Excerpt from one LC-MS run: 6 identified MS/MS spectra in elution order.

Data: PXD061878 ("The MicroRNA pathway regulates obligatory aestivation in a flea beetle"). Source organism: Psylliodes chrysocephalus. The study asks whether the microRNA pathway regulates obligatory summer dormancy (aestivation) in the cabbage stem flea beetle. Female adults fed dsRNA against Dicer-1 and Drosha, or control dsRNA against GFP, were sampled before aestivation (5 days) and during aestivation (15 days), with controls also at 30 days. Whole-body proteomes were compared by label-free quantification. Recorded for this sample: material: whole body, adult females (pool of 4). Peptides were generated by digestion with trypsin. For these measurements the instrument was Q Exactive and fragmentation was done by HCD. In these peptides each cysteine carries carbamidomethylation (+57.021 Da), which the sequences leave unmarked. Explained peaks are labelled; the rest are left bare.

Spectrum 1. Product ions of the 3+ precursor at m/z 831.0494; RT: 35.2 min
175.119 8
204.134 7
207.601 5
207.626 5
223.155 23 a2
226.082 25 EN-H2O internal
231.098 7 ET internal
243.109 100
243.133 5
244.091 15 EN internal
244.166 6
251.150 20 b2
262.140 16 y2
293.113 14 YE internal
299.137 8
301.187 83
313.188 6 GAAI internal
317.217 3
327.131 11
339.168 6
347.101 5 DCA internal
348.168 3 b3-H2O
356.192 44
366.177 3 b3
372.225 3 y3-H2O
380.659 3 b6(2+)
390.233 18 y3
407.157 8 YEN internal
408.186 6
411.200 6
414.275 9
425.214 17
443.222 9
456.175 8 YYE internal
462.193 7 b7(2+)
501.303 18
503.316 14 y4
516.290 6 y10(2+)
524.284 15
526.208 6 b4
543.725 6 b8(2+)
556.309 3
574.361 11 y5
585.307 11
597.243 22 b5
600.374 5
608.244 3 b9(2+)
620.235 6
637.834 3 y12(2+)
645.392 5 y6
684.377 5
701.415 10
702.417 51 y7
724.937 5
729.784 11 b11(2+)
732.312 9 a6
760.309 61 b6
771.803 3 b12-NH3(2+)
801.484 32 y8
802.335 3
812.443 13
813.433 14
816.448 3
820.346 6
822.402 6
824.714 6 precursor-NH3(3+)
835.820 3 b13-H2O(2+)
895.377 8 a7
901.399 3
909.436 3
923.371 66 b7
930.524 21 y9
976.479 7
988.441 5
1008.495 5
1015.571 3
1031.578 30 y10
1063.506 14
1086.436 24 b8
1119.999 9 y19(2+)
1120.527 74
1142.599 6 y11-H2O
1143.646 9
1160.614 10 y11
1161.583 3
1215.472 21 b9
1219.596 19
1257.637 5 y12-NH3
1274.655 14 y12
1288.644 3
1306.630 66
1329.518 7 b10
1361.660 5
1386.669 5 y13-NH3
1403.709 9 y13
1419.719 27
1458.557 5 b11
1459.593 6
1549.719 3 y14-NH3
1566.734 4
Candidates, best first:
* HIDCAYYYENETEVGAAIKDK with an M+2 precursor (0.99)
Formula: C109H161N27O38S | Cleavages seen: 18 of 20

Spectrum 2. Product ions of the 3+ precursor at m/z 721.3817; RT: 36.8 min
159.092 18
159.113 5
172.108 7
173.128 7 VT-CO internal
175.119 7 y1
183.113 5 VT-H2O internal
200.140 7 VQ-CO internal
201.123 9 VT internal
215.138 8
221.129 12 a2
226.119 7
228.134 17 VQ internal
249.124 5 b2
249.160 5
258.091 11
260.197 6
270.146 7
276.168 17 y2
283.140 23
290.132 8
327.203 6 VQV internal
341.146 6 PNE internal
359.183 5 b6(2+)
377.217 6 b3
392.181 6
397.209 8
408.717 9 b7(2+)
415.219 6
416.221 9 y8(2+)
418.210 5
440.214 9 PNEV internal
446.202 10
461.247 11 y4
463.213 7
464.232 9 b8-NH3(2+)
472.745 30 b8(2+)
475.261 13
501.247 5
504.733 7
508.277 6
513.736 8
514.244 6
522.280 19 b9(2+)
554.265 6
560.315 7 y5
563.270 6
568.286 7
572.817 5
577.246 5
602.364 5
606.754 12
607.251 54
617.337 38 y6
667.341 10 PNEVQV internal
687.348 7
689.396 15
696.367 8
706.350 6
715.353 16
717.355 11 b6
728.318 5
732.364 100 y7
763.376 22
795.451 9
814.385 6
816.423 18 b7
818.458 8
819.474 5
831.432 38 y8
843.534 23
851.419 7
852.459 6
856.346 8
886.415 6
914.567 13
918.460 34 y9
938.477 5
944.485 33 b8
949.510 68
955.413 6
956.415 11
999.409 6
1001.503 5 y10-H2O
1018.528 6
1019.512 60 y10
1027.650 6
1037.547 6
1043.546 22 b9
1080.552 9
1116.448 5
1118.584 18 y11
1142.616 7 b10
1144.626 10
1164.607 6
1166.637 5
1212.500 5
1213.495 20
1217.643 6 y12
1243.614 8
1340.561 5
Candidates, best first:
* TFKPNEVQVVTSVN[Deamidated]GVNATR with an M+1 precursor (0.90)
Formula: C93H153N27O32 | Cleavages seen: 15 of 19

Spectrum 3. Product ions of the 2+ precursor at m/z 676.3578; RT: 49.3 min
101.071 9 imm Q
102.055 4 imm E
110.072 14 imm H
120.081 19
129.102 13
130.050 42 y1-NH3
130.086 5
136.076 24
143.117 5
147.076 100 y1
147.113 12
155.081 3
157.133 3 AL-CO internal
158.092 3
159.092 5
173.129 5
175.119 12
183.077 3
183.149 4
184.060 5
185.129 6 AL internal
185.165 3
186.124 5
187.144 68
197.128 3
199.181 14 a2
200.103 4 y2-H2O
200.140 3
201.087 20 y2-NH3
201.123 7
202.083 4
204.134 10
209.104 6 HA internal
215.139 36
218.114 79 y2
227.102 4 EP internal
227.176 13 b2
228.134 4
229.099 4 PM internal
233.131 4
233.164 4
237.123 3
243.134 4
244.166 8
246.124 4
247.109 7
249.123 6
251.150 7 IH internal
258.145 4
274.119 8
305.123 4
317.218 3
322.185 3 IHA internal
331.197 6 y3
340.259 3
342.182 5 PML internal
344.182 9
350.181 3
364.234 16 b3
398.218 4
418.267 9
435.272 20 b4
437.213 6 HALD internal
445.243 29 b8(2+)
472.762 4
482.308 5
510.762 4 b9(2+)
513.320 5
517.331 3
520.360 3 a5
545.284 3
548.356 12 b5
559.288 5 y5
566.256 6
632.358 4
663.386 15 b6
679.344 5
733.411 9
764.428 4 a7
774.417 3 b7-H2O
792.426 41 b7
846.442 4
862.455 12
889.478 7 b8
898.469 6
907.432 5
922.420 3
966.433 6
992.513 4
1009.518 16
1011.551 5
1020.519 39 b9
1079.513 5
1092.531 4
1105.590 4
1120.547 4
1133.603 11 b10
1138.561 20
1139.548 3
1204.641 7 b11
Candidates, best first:
* LIHALDEPMLAQ with an M+1 precursor (0.99)
Formula: C60H99N15O18S | Cleavages seen: 10 of 11

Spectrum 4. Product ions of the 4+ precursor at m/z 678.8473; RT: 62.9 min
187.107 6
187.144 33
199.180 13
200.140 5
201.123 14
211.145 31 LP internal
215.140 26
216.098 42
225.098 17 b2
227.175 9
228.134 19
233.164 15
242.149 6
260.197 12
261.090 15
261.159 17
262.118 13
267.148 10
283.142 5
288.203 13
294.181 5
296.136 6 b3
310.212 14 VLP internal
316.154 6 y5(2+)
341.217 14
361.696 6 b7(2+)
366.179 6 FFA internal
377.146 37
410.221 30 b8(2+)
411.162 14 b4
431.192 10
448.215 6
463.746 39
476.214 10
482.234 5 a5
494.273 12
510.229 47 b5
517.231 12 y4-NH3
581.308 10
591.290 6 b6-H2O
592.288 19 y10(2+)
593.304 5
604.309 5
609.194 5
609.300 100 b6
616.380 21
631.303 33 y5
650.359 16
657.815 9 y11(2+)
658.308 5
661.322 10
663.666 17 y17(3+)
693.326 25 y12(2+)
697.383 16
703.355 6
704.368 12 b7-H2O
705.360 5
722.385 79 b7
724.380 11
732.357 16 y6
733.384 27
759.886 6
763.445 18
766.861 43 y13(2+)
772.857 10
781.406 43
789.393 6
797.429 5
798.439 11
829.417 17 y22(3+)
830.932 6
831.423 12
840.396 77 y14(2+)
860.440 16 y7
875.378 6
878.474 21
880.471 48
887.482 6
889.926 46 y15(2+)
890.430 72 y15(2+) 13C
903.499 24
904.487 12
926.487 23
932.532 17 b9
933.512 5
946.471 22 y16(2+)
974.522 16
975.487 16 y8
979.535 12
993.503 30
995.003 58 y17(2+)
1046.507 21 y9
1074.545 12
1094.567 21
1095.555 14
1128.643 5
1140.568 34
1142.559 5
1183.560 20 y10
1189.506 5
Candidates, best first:
* SHADVVLPLVFFAMHADKTPETER with an M+2 precursor (0.99)
Formula: C122H188N32O36S | Cleavages seen: 18 of 23

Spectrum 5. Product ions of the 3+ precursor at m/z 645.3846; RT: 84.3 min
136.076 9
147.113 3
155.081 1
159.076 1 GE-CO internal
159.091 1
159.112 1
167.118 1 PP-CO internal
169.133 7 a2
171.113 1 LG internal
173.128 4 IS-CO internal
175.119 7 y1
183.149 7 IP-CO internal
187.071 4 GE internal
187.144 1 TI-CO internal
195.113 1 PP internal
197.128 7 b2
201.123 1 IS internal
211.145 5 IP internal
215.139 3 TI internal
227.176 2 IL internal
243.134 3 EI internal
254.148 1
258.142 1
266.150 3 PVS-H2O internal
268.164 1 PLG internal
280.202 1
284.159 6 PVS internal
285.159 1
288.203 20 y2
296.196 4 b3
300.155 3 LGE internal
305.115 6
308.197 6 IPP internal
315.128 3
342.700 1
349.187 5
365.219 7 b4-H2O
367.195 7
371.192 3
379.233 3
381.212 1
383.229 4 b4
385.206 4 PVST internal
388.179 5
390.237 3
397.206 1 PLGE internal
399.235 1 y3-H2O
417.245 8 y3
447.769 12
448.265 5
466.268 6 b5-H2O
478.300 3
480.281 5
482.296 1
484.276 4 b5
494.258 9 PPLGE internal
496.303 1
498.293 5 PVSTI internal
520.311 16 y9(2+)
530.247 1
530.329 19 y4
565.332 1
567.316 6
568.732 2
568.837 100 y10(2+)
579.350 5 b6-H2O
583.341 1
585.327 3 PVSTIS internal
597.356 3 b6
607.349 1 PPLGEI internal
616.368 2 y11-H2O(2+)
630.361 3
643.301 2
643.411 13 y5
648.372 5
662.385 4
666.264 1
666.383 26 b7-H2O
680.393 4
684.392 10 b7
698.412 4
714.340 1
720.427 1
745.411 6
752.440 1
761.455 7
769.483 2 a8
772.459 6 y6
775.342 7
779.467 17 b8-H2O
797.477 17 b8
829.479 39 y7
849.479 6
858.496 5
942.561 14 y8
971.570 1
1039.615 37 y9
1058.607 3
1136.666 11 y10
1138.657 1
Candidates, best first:
* VPVSTISIPPLGEILELR with an M+1 precursor (0.99)
Formula: C89H153N21O26 | Cleavages seen: 16 of 17

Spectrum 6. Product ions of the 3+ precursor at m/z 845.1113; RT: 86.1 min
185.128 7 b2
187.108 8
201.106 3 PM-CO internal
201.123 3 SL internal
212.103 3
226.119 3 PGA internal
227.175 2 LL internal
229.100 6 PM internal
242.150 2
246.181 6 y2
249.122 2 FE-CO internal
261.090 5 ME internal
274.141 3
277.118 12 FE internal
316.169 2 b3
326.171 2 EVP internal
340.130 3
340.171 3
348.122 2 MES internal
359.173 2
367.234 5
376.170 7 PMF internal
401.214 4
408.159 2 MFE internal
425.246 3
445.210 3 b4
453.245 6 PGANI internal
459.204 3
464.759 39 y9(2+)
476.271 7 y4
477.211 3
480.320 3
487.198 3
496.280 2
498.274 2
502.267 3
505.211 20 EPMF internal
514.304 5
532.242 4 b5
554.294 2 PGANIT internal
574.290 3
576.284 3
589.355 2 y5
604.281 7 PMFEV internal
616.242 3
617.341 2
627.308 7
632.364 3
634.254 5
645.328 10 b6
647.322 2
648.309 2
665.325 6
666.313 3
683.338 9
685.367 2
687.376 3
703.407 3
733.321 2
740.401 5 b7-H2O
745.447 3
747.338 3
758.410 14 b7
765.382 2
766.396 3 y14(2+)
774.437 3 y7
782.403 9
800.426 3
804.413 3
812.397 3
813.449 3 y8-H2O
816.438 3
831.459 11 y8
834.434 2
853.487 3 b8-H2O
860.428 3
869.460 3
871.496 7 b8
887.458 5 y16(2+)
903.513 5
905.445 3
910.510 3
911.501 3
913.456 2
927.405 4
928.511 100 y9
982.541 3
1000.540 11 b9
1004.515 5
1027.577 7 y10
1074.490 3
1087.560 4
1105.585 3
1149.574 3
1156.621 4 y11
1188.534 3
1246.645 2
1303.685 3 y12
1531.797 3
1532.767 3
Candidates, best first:
* AIMESLLLEPMFEVPGANITEVK with an M+2 precursor (0.99)
Formula: C114H187N25O35S2 | Cleavages seen: 17 of 22